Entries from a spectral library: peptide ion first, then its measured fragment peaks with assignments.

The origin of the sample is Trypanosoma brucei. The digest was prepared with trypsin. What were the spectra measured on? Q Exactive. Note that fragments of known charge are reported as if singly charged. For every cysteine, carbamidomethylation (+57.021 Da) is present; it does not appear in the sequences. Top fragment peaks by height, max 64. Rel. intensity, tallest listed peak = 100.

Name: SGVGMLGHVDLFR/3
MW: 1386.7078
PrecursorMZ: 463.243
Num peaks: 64
104.053 9 imm. M
110.072 17 imm. H
113.071 14
117.066 13 a2
120.081 16 imm. F
129.103 19 int(GV-CO)
130.065 9
130.086 6
136.076 7
145.061 16 b2
147.113 8
154.097 7
157.097 7 int(GV)
158.093 4 y1-NH3
159.092 15
161.074 10 int(GM-CO)
167.093 4 int(GH-CO)
172.108 5
175.119 24 y1
182.092 10
189.069 13 int(GM)
195.088 11 int(GH)
199.108 4
199.181 5
200.103 6
201.124 5
214.118 4 int(GVG)
217.137 5
244.129 5 b3
288.204 4
296.161 4
308.171 5 int(LGH)
313.187 4
322.187 5 y2
359.029 9
360.027 35
363.203 6
401.287 7
430.087 19
435.272 27 y3
447.258 8
455.298 41
468.239 6
496.234 5
502.336 33
550.299 30 y4
595.301 4
604.301 9
615.419 24
622.314 10
649.368 43 y5
651.355 6
710.327 4
728.504 26
786.427 62 y6
799.539 4
843.448 100 y7
846.186 4
846.373 8
864.384 4
956.533 60 y8
1087.572 11 y9
1144.594 75 y10
1243.657 7 y11
Confidence in the match: very strong

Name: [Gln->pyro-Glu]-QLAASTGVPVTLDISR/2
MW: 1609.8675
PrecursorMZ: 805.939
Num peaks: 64
101.071 3 imm. Q
110.072 2
112.076 10
120.081 21
129.103 5
130.086 3
136.076 6
147.113 10
159.092 2
169.133 1
171.077 5 int(ST-H2O)
175.119 7 y1
189.086 1 int(ST)
197.128 2 a2
201.124 2 int(VT)
214.119 2
228.098 2
230.115 2 int(AAS)
260.197 5
262.150 1 y2
268.165 4 a3
281.163 2
296.161 20 b3
301.151 2
317.180 1
339.204 2 a4
367.197 21 b4
373.282 1
375.235 5 y3
388.146 1
401.166 1
426.232 1 a5
436.220 2 b5-H2O
454.228 6 b5
458.187 2
490.262 3 y4
504.321 2
509.251 2
519.255 3
537.263 2 b6-H2O
584.314 1
594.286 18 b7-H2O
617.397 1
637.305 2
699.382 1
704.391 5 y6
708.340 3
779.378 6
825.390 1
861.673 2
863.399 8
894.408 2
900.515 100 y8
902.497 2
961.495 5
976.483 5
977.483 5
999.573 1 y9
1056.610 16 y10
1074.581 3
1089.575 2
1157.644 6 y11
1244.694 1 y12
1245.680 1
Confidence in the match: very strong

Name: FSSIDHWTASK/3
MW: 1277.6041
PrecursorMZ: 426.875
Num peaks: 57
103.055 3
110.072 3 imm. H
120.081 100 imm. F
129.103 8 y1-H2O
130.066 1
130.087 6 y1-NH3
136.076 2
147.077 1 int(SS-CO)
147.113 8 y1
159.092 2 imm. W
162.092 3
173.129 6 int(SI-CO)
175.072 2 int(SS)
186.088 2
201.124 1 int(SI)
207.113 7 a2
216.136 2 y2-H2O
217.134 1
233.165 16
234.145 4 y2
235.107 2 b2
242.113 2
253.093 2 int(DH)
256.157 2
260.197 2
261.160 2
283.141 4
288.203 1
305.181 2 y3
309.683 1
331.235 2
333.123 7
406.229 3 y4
416.298 4
418.211 2
439.174 1 int(DHW)
446.207 3 int(WTAS)
491.264 3
522.759 4 y9^2
523.267 1
531.323 1
540.236 2
592.313 31 y5
618.357 2
687.384 3
705.399 8
729.367 5 y6
733.385 5
826.381 2 y7-H2O
827.372 1 y7-NH3
844.396 10 y7
846.460 1
957.484 4 y8
1031.551 2
1113.537 2 y10-H2O
1128.602 5
1131.545 8 y10
Confidence in the match: very strong

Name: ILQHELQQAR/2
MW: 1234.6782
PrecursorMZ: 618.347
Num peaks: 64
101.072 47 imm. Q
102.056 18 imm. E
110.072 87 imm. H
113.071 12
120.081 31
124.040 36
129.103 100
130.087 15
136.076 20
147.113 21
154.098 14
155.082 24
159.078 24
172.108 11
173.129 13
175.119 68 y1
183.076 23
185.165 19
187.072 17
188.038 14
199.181 22 a2
205.064 21
215.139 11
227.175 10 b2
249.098 13
270.109 11
274.104 11
298.105 30
323.136 13
335.149 22
341.146 18
369.142 12
369.200 18
431.228 24
456.173 16
484.227 18
502.740 21
510.070 37
515.768 17
519.028 16
521.274 12
535.229 20
608.327 22
615.360 41 y5
650.258 20
698.257 11
709.372 27
744.402 51 y6
765.287 17
780.413 26
796.452 34
861.443 14
862.451 61
880.316 49
881.458 97 y7
894.422 11
895.437 25
964.558 16
991.503 71 y8-H2O
1009.510 30 y8
1016.382 17
1018.376 26
1122.602 11 y9
1236.692 90
Confidence in the match: very strong